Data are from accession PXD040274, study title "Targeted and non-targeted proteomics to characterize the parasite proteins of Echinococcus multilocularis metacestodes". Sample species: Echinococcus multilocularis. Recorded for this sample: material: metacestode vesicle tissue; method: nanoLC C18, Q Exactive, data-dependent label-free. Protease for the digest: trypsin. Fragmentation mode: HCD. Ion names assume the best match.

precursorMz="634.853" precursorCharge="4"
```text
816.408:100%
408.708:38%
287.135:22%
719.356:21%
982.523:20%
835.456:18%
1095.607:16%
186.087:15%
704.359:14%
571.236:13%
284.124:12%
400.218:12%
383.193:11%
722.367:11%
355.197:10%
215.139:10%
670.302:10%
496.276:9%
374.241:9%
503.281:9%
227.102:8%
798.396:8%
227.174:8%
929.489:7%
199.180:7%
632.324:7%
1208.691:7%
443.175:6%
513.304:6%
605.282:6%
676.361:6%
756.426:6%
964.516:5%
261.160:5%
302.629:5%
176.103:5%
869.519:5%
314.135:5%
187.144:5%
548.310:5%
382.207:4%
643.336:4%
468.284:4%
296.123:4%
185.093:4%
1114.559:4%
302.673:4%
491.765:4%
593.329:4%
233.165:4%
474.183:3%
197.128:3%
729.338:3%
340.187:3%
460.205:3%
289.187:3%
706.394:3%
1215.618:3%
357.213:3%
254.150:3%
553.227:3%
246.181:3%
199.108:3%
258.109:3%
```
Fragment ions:
m/z 816.408: y7
m/z 408.708: y7^2
m/z 287.135: internal-TGQ
m/z 719.356: y6
m/z 982.523: b9
m/z 835.456: b8
m/z 1095.607: b10
m/z 186.087: internal-GQ
m/z 704.359: b7-H2O
m/z 571.236: internal-PSEEQ
m/z 284.124: internal-PEG
m/z 400.218: internal-LTGQ
m/z 383.193: internal-PEGV
m/z 722.367: b7
m/z 215.139: internal-LT
m/z 670.302: internal-PSEEQV
m/z 496.276: internal-PEGVL
m/z 374.241: y3
m/z 503.281: y4
m/z 227.102: b2
m/z 798.396: y7-H2O
m/z 227.174: internal-LL
m/z 929.489: y8
m/z 199.180: internal-LL-CO
m/z 632.324: y5
m/z 1208.691: b11
m/z 443.175: internal-PSEE
m/z 964.516: b9-H2O
m/z 261.160: internal-LF
m/z 314.135: internal-PSE
m/z 187.144: internal-LT-CO
m/z 296.123: internal-PSE-H2O
m/z 185.093: internal-PS
m/z 593.329: internal-PLPEGV
m/z 233.165: internal-LF-CO
m/z 474.183: internal-SEEQ
m/z 197.128: internal-LT-H2O
m/z 340.187: b3
m/z 1215.618: y11
m/z 357.213: y3-NH3
m/z 246.181: y2
m/z 199.108: a2
m/z 258.109: internal-EQ
Sequence: EPLPEGVLFLLLTGQIPSEEQVK
Assignment confidence: near certain
PTMs: none | Intensity explained: 84% | From protein: Citrate synthase (EmuJ_001028500, A0A068YK77) | Residues: 114-136